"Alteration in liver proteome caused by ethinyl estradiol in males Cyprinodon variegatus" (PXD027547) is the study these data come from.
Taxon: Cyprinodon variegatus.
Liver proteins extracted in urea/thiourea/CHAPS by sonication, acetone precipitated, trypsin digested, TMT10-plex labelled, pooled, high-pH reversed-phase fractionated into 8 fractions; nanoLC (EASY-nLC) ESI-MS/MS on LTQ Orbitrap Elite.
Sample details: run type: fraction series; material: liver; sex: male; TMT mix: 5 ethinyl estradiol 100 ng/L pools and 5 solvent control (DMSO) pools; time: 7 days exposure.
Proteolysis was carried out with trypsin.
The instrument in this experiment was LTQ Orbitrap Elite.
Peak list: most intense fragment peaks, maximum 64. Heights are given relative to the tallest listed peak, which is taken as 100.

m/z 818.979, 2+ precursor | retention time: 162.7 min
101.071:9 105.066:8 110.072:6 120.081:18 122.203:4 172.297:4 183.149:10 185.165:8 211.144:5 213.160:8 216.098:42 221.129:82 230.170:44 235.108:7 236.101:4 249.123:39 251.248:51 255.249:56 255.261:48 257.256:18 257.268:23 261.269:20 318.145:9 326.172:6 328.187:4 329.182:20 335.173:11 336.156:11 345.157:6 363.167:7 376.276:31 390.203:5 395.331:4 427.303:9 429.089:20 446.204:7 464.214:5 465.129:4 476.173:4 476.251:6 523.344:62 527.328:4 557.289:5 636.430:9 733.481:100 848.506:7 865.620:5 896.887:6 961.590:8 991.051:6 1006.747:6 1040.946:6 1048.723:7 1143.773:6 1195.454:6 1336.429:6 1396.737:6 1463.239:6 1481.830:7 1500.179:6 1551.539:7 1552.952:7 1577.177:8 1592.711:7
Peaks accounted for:
* 376.276 = y1 +K(+229.16)
* 523.344 = y2 +F
* 636.430 = y3 +I
* 733.481 = y4 +P
* 848.506 = y5 +D
* 961.590 = y6 +L
* 249.123 = b2 +TF
* 336.156 = b3 +S
* 464.214 = b4 +Q
* 318.145 = b3-H2O
* 446.204 = b4-H2O
* 221.129 = a2
* 326.172 = int LDP
* 328.187 = int VLD
* 329.182 = int SQL
* 345.157 = int FSQ-H2O
* 363.167 = int FSQ
* 476.251 = int FSQL
* 101.071 = immonium Q
* 120.081 = immonium F
* 230.170 = whole tag
Putative IDs:
  TFSQLVLDPIFK(+229.16) - 99%
PTMs: a TMT 6/10/11-plex tag on K12 | Chemical formula: C76[13C]4H126N15[15N]O20 | Calculated mass: 1635.9439 Da | Cleavages seen: 9 of 11 | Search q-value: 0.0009 | From protein: Eukaryotic translation elongation factor 2b (A0A3Q2DAR4) | Species: Cyprinodon variegatus | Order not shown by the fragments: T1-F2, L5-V6